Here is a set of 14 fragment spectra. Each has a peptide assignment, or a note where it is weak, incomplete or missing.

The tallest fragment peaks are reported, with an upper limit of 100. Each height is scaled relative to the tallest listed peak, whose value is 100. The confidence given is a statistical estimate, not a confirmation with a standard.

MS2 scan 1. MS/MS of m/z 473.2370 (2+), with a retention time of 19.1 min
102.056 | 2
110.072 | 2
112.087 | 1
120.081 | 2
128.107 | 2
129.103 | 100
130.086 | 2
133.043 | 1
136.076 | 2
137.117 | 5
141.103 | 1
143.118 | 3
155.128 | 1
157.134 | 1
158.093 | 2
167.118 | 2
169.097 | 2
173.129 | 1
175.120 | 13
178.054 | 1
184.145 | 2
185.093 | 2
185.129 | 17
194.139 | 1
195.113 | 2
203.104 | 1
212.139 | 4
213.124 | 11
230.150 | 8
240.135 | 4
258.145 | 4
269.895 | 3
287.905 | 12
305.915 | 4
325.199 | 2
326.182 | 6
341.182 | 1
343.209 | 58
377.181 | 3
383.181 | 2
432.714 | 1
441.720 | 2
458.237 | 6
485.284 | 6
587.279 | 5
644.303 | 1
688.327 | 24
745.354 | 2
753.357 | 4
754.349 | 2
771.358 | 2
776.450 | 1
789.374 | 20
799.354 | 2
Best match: (cam)-VTTEDPAR
Certainty: 90%
Chemical formula: C38H64N12O16 | Explained intensity: 71% | Bond coverage: 6 of 7 | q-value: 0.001 | From protein: Pyruvate carboxylase, mitochondrial (PC, P11498) | Residues: 378-385 | Stretches of unproven order: P6-A7
Peak labels: 102.06 E immonium | 112.09 R-17 immonium | 129.10 a1 | 141.10 int PA-28 | 158.09 y1-17 | 169.10 int PA | 175.12 y1 | 185.09 int TT-18 | 203.10 int TT | 230.15 a2 | 240.14 b2-18 | 258.15 b2 | 325.20 y3-18 | 326.18 y3-17 | 341.18 b3-18 | 343.21 y3 | 458.24 y4 | 587.28 y5 | 688.33 y6 | 771.36 b7 | 789.37 y7

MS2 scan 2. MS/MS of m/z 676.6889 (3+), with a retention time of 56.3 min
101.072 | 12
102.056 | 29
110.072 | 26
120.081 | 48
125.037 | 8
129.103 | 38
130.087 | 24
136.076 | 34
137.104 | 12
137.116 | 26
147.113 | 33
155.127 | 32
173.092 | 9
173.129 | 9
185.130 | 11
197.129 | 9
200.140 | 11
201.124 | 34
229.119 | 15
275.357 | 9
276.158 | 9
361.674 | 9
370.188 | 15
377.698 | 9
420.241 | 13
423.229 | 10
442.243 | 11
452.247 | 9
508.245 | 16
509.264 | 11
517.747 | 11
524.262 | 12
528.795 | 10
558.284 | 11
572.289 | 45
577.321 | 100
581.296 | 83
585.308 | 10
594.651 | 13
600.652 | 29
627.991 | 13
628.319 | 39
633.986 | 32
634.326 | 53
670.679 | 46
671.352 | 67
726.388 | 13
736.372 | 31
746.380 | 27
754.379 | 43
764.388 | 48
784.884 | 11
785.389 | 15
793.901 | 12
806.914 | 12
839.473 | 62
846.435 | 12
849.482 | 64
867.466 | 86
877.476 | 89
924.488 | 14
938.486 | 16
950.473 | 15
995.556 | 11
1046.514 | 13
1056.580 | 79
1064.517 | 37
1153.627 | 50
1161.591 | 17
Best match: VEGRPGASLPPLDLQALEK, carrying a calcium ion in place of two protons (+37.947 Da) at an undetermined site
Certainty: 40%
Peak labels: 101.07 Q immonium | 102.06 E immonium | 129.10 y1-18 | 130.09 y1-17 | 147.11 y1 | 201.12 a2 | 229.12 b2 | 276.16 y2 | 377.70 b8^2 | 442.24 b4 | 524.26 y9-17^2 | 572.29 y10-18^2 | 581.30 y10^2 | 600.65 y17^3 | 670.68 prec-18^3 | 726.39 a8 | 736.37 b8-18 | 754.38 b8 | 784.88 b15^2 | 785.39 y15-17^2 | 793.90 y15^2 | 839.47 a9 | 867.47 b9 | 1046.51 y9-18 | 1064.52 y9 | 1161.59 y10

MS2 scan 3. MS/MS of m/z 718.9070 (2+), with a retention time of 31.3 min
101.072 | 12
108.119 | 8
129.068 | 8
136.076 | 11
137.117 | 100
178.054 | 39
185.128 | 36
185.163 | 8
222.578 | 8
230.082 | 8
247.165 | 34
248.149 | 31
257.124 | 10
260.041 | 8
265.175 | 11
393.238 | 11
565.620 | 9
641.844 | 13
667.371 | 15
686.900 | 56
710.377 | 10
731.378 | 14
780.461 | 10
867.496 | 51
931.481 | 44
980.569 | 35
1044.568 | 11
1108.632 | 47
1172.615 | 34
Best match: K(+8)QQISLATQM(ox)VR(+10)
Certainty: 90%
Chemical formula: C47[13C]12H107N13[15N]6O19S | Explained intensity: 53% | Bond coverage: 5 of 11 | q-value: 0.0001 | From protein: T-complex protein 1 subunit epsilon (CCT5, P48643) | Residues: 514-525 | Stretches of unproven order: K1-Q2, S5-L6, A7-V11
Peak labels: 101.07 Q immonium | 185.13 y1 | 247.17 b2-18 | 248.15 b2-17 | 265.18 b2 | 393.24 b3 | 641.84 y11-18^2 | 710.38 prec-17^2 | 731.38 y6 | 780.46 y7-64 | 867.50 y8-64 | 931.48 y8 | 1044.57 y9 | 1108.63 y10-64 | 1172.62 y10

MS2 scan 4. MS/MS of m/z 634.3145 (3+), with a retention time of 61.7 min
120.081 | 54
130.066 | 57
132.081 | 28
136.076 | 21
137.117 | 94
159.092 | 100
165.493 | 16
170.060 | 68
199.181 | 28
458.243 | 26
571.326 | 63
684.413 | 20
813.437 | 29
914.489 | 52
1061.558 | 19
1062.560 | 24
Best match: WGTDEDK(+8)FTEILC(cam)LR(+10)
Certainty: 90%
Chemical formula: C71[13C]12H127N15[15N]6O27S | Explained intensity: 55% | Bond coverage: 6 of 14 | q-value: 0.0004 | From protein: Annexin A3 (ANXA3, P12429) | Residues: 190-204 | Stretches of unproven order: W1-K7, C13-R15
Peak labels: 120.08 F immonium | 159.09 W immonium | 458.24 y3 | 571.33 y4 | 684.41 y5 | 813.44 y6 | 914.49 y7 | 1061.56 y8 | 1062.56 y8 13C

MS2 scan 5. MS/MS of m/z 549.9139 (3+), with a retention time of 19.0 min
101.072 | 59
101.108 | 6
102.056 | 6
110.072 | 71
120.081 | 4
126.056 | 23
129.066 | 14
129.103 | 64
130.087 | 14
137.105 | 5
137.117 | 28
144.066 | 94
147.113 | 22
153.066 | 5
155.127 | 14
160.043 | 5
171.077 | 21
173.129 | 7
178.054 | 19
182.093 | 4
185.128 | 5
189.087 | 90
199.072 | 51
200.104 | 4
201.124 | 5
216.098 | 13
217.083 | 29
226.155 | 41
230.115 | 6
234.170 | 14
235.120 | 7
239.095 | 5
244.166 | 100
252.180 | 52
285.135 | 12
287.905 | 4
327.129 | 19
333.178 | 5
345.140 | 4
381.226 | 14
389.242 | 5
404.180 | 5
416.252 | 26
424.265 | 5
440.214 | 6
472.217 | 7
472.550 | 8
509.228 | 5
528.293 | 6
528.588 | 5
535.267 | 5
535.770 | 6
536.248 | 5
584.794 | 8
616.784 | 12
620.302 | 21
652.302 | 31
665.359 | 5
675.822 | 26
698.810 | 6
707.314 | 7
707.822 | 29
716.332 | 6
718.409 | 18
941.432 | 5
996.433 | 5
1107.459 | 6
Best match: DTQAM(diox)KEM(ox)HFHPK
Certainty: 90%
Chemical formula: C69H106N20O23S2 | Explained intensity: 61% | Bond coverage: 10 of 12 | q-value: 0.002 | From protein: Pyruvate carboxylase, mitochondrial (PC, P11498) | Residues: 1091-1103 | Stretches of unproven order: D1-T2, E7-M8
Peak labels: 101.07 Q immonium | 101.11 K immonium | 102.06 E immonium | 110.07 H immonium | 120.08 F immonium | 129.10 y1-18 | 130.09 y1-17 | 147.11 y1 | 189.09 a2 | 199.07 b2-18 | 200.10 int QA | 217.08 b2 | 226.16 y2-18 | 230.12 int TQ | 235.12 int HP | 244.17 y2 | 285.14 int HF | 327.13 b3-18 | 333.18 y5^2 | 345.14 b3 | 381.23 y3 | 528.29 y4 | 535.27 y8^2 | 535.77 y8^2 13C | 616.78 y9^2 | 620.30 y10-64^2 | 652.30 y10^2 | 665.36 y5 | 707.82 y11-17^2 | 716.33 y11^2 | 941.43 y7

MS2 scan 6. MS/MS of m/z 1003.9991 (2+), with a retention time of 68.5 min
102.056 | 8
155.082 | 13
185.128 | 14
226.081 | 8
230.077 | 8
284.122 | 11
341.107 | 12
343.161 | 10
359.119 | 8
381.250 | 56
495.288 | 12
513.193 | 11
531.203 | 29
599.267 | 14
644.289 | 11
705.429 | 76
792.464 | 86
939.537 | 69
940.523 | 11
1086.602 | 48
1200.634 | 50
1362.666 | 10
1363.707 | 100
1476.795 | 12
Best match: ATENDIYNFFSPLNPVR(+10)
Certainty: 99%
Chemical formula: C85[13C]6H133N19[15N]4O28 | Explained intensity: 92% | Bond coverage: 10 of 16 | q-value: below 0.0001 | Stretches of unproven order: A1-D5, P12-L13, P15-V16
Peak labels: 102.06 E immonium | 155.08 b2-18 | 185.13 y1 | 230.08 int ND | 284.12 b3-18 | 343.16 int NDI | 359.12 int END | 381.25 y3 | 495.29 y4 | 513.19 b5-18 | 531.20 b5 | 644.29 b6 | 705.43 y6 | 792.46 y7 | 939.54 y8 | 1086.60 y9 | 1200.63 y10 | 1363.71 y11 | 1476.80 y12

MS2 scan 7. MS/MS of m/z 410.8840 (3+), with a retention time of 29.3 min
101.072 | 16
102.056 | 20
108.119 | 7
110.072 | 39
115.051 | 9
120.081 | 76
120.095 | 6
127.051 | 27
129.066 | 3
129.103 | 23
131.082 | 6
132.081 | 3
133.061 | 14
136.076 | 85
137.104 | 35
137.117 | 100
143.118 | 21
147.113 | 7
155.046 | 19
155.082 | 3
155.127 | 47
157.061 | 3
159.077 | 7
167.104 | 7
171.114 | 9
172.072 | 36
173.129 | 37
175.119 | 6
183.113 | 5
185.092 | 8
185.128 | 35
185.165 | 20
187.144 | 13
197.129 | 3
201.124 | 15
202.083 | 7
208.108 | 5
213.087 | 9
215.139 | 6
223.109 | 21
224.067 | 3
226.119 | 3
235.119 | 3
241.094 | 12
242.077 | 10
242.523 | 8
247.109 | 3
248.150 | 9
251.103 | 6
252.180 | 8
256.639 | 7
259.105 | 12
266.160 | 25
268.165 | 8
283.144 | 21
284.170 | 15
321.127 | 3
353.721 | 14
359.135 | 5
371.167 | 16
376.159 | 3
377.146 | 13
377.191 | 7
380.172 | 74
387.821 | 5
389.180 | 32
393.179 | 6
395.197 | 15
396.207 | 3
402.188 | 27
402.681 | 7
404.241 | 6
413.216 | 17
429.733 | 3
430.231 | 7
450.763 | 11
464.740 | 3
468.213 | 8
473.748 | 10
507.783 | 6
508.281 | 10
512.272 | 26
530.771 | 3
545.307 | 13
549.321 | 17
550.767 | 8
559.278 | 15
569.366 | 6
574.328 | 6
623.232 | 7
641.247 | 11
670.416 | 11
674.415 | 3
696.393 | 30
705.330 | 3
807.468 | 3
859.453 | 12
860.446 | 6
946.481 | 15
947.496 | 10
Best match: IGNSYFK(+8)EEK(+8)
Certainty: 99%
Chemical formula: C43[13C]12H83N9[15N]4O18 | Explained intensity: 39% | Bond coverage: 9 of 9 | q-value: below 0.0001 | From protein: Stress-induced-phosphoprotein 1 (STIP1, P31948) | Residues: 306-315 | Stretches of unproven order: none
Peak labels: 102.06 E immonium | 120.08 F immonium | 136.08 Y immonium | 137.12 y1-18 | 143.12 a2 | 155.13 y1 | 171.11 b2 | 241.09 int GNS-18 | 259.11 int GNS | 266.16 y2-18 | 284.17 y2 | 395.20 y3-18 | 413.22 y3 | 430.23 y6^2 | 464.74 y7-18^2 | 473.75 y7^2 | 530.77 y8^2 | 549.32 y4 | 550.77 y9-17^2 | 559.28 y9^2 | 696.39 y5 | 859.45 y6 | 946.48 y7

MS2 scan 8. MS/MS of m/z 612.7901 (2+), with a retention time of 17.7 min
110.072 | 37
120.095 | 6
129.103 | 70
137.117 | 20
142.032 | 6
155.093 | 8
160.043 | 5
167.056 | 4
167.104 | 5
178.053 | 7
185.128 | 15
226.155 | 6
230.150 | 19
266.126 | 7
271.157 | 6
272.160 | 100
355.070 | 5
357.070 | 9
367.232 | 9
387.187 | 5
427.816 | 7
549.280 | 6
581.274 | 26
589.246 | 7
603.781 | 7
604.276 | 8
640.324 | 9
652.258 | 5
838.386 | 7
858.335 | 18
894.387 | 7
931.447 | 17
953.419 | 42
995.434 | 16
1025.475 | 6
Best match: ISR(+10)PGDSDDSR(+10)
Certainty: 99%
Chemical formula: C34[13C]12H77N9[15N]8O21 | Explained intensity: 37% | Bond coverage: 5 of 10 | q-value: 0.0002 | From protein: Heterogeneous nuclear ribonucleoprotein L (HNRNPL, P14866) | Residues: 179-189 | Stretches of unproven order: I1-R3, P4-D6, S7-D8
Peak labels: 185.13 y1 | 272.16 y2 | 367.23 b3 | 387.19 y3 | 589.25 y5 | 603.78 prec-18^2 | 604.28 prec-17^2 | 838.39 b8 | 953.42 b9

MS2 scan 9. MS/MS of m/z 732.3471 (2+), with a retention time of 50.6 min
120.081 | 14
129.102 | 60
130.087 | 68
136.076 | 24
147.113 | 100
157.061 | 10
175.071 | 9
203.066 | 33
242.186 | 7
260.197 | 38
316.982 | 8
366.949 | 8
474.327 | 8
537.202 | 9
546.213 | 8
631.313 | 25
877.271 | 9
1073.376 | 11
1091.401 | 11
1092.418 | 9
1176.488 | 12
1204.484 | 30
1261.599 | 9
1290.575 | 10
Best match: SDTSGDYEITLLK + a sodium ion in place of a proton (+21.982 Da) (site open)
Certainty: 90%
From protein: Annexin A3 (ANXA3, P12429) | Residues: 305-317
Peak labels: 129.10 y1-18 | 130.09 y1-17 | 136.08 Y immonium | 147.11 y1 | 175.07 a2 | 203.07 b2 | 242.19 y2-18 | 260.20 y2 | 474.33 y4 | 631.31 y11^2 | 877.27 b8 | 1091.40 b10 | 1204.48 b11 | 1261.60 y11

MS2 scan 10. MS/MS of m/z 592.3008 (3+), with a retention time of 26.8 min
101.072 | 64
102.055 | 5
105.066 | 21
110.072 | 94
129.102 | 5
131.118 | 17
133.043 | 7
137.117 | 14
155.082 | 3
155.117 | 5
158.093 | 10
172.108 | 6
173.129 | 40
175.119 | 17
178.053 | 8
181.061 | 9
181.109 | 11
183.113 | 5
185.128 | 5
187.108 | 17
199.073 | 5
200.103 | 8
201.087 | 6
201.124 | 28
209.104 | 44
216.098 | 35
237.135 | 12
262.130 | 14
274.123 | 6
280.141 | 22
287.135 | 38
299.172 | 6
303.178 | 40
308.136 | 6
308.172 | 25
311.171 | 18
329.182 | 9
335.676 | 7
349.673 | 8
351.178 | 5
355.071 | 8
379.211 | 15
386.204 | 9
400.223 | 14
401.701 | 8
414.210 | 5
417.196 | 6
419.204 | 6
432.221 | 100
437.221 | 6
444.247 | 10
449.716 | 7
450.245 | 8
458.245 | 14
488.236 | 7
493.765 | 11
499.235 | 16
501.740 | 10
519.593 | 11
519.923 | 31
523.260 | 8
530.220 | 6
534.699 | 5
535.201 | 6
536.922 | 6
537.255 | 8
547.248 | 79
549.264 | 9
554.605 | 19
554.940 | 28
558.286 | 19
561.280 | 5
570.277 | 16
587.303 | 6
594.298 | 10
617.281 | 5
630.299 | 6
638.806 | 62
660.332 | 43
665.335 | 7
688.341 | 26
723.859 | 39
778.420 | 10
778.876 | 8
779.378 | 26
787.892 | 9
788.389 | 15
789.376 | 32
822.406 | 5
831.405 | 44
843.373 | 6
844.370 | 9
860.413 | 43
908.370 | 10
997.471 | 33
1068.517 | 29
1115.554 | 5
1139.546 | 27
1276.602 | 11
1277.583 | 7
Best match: ISQAVHAAHAEIN(deam)EAGR
Certainty: 99%
Chemical formula: C74H119N25O26 | Explained intensity: 78% | Bond coverage: 15 of 16 | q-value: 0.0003 | From protein: Ovalbumin (SERPINB14, P01012) | Residues: 324-340 | Stretches of unproven order: A15-G16
Peak labels: 101.07 Q immonium | 102.06 E immonium | 110.07 H immonium | 158.09 y1-17 | 172.11 int QA-28 | 173.13 a2 | 175.12 y1 | 181.11 int HA-28 | 183.11 b2-18 | 200.10 int QA | 201.09 int AE | 201.12 b2 | 209.10 int HA | 216.10 int SQ | 237.14 int VH | 280.14 int HAA | 287.14 int SQA | 299.17 int QAV | 303.18 y3 | 308.17 int AVH | 311.17 b3-18 | 329.18 b3 | 351.18 int AAHA | 379.21 int AVHA | 386.20 int SQAV | 400.22 b4 | 414.21 y4-18 | 432.22 y4 | 458.25 b9^2 | 493.77 b10^2 | 499.24 y9^2 | 530.22 y5-17 | 547.25 y5 | 554.61 y16^3 | 554.94 y16^3 13C | 558.29 b11^2 | 570.28 y11^2 | 630.30 y12-17^2 | 638.81 y12^2 | 660.33 y6 | 688.34 y13^2 | 723.86 y14^2 | 778.42 b8 | 778.88 y15-18^2 | 779.38 y15-17^2 | 787.89 y15^2 | 788.39 y15^2 13C | 789.38 y7 | 822.41 y16-18^2 | 831.41 y16^2 | 860.41 y8 | 997.47 y9 | 1068.52 y10 | 1115.55 b11 | 1139.55 y11 | 1276.60 y12

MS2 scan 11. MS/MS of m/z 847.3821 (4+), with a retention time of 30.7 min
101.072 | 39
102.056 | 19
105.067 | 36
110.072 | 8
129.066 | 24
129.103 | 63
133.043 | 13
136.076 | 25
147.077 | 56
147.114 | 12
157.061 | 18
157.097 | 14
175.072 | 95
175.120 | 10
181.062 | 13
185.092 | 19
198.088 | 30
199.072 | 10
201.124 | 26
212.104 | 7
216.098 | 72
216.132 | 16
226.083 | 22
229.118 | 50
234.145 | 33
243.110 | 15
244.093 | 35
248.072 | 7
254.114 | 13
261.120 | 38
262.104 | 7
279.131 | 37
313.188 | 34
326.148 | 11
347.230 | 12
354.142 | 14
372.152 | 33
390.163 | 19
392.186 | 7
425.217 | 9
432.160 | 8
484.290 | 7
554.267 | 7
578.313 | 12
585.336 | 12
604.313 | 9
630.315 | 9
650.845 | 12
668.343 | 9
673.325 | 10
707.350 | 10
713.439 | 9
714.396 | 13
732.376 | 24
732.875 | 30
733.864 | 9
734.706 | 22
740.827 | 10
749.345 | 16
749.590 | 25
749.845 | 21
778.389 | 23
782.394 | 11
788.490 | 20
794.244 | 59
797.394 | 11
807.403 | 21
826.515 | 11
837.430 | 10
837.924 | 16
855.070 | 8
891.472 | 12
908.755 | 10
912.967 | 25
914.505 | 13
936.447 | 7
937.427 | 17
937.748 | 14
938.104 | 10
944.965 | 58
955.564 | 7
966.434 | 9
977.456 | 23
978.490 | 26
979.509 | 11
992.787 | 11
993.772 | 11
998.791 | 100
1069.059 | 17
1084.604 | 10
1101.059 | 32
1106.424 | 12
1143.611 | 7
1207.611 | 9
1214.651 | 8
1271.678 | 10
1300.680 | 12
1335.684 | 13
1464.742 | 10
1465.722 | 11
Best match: SSSQPSSC(cam)C(cam)SDPSKPGGNVEGATQSLAEQM(ox)RK picked at isotope +3
Certainty: 99%
Chemical formula: C132H219N43O55S3 | Explained intensity: 47% | Bond coverage: 17 of 31 | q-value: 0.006 | From protein: Sequestosome-1 (SQSTM1, Q13501) | Residues: 282-313 | Stretches of unproven order: S7-C8, C9-D11, P12-K14, P15-N18, V19-E20, G21-A22, T23-Q24, Q29-R31
Peak labels: 101.07 Q immonium | 102.06 E immonium | 129.10 y1-18 | 133.04 C(cam) immonium | 147.08 a2 | 147.11 y1 | 157.06 b2-18 | 175.07 b2 | 212.10 int PGG | 244.09 b3-18 | 262.10 b3 | 313.19 int PSK | 326.15 int PGGN | 372.15 b4-18 | 390.16 b4 | 425.22 int PGGNV | 578.31 y4 | 604.31 y10^2 | 630.32 y18^3 | 668.34 y12^2 | 707.35 y5 | 714.40 y6-64 | 778.39 y6 | 782.39 y14^2 | 855.07 y24^3 | 891.47 y7 | 912.97 y18-64^2 | 914.51 y8-64 | 936.45 y18-17^2 | 937.43 y26^3 | 944.97 y18^2 | 966.43 y27^3 | 978.49 y8 | 998.79 y28^3 | 1069.06 y21-64^2 | 1101.06 y21^2 | 1143.61 y10-64 | 1207.61 y10 | 1214.65 y11-64 | 1271.68 y12-64 | 1335.68 y12

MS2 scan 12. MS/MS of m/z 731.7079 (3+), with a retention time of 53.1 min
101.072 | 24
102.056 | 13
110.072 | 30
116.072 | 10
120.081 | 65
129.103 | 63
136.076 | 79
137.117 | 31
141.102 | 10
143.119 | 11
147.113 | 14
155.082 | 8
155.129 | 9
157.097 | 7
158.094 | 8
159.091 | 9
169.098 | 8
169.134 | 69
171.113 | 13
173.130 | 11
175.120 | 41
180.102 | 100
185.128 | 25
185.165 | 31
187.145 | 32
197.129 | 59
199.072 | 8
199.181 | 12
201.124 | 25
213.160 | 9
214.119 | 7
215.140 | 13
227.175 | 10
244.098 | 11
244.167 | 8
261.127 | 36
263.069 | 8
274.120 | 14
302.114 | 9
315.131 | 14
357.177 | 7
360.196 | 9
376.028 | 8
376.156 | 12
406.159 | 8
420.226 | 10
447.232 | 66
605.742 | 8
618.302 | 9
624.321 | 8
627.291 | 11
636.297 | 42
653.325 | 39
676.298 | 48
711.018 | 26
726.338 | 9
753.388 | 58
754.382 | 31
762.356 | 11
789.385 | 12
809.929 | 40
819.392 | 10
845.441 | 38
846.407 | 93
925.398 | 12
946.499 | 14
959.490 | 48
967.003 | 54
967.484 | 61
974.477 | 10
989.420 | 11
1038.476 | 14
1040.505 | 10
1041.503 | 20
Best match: not identified

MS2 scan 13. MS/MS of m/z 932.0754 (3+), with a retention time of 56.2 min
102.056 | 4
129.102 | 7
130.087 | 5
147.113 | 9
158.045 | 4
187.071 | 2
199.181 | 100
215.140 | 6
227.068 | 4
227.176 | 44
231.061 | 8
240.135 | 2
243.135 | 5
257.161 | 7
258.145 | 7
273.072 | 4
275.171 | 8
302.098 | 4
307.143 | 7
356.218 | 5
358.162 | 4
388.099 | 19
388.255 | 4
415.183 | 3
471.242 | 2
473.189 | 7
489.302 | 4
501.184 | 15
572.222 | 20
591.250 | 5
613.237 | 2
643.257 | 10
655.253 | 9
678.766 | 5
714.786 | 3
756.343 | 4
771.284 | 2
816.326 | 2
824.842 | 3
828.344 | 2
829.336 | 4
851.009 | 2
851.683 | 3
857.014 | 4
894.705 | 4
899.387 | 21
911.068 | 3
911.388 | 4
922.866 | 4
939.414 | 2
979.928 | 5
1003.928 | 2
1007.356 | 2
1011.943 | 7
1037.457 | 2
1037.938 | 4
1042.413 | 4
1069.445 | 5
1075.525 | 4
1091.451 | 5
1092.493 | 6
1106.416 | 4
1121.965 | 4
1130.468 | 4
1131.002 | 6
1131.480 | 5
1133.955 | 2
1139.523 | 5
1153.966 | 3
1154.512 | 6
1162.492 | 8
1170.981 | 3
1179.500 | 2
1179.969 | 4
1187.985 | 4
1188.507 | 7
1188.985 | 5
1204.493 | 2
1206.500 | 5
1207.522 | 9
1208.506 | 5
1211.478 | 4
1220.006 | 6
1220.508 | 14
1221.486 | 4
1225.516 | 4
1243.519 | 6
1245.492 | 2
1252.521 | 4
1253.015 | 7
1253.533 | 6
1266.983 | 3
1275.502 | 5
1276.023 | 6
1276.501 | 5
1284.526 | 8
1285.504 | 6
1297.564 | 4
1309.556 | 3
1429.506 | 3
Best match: LLEDGEDFNLGDALDSSNSM(ox)QTIQK + a calcium ion in place of two protons (+37.947 Da) (site open)
Certainty: 90%
From protein: Keratin, type I cytoskeletal 18 (KRT18, P05783) | Residues: 383-407
Peak labels: 102.06 E immonium | 129.10 y1-18 | 130.09 y1-17 | 147.11 y1 | 199.18 a2 | 227.18 b2 | 257.16 y2-18 | 258.15 y2-17 | 275.17 y2 | 302.10 int EDG | 356.22 b3 | 358.16 int LED | 388.26 y3 | 415.18 int LEDG | 471.24 b4 | 489.30 y4 | 816.33 y15-17^2 | 824.84 y15^2 | 1011.94 y18^2 | 1037.46 y19-64^2 | 1069.45 y19^2 | 1133.96 y20^2 | 1139.52 y10 | 1153.97 y21-17^2 | 1162.49 y21^2 | 1211.48 y22-17^2 | 1220.01 y22^2 | 1220.51 y22^2 13C | 1252.52 y23-64^2 | 1253.02 y23-64^2 13C | 1275.50 y23-18^2 | 1276.02 y23-17^2 | 1284.53 y23^2

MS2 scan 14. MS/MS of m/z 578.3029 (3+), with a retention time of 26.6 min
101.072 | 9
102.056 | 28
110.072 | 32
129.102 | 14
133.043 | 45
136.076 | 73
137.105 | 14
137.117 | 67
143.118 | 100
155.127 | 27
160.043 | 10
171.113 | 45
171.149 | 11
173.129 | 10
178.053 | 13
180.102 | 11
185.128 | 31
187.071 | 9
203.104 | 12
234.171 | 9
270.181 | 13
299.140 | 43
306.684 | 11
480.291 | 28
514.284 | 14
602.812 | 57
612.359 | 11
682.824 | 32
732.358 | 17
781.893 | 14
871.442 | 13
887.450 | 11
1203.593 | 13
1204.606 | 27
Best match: AVVVC(cam)PK(+8)DEDYK(+8)QR(+10)
Certainty: 90%
Chemical formula: C55[13C]18H119N13[15N]8O24S | Explained intensity: 60% | Bond coverage: 6 of 13 | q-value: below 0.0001 | From protein: Heterogeneous nuclear ribonucleoprotein U (HNRNPU, Q00839) | Residues: 603-616 | Stretches of unproven order: A1-V2, P6-D10, Y11-Q13
Peak labels: 101.07 Q immonium | 102.06 E immonium | 133.04 C(cam) immonium | 136.08 Y immonium | 143.12 a2 | 171.11 b2 | 185.13 y1 | 234.17 int PK(+8) | 270.18 b3 | 306.68 y4^2 | 602.81 y9^2 | 612.36 y4 | 682.82 y10^2 | 732.36 y11^2 | 781.89 y12^2 | 1204.61 y9

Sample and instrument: SILAC-labeled Huh7.5 cells, biotin labeling, streptavidin pull-down of mixed light/heavy lysates, SDS-PAGE and in-gel trypsin digestion; nanoAcquity C18 60 min gradient, Q Exactive DDA top15 HCD. Sample conditions: organism: Homo sapiens; hepatitis C virus; strain: Huh7.5; material: cell lysate streptavidin pull-down; extract: biotinylated proteins, streptavidin enrichment, in-gel trypsin digest. Enzymatic digestion was performed using trypsin. For these measurements the instrument was Q Exactive and fragmentation was done by HCD.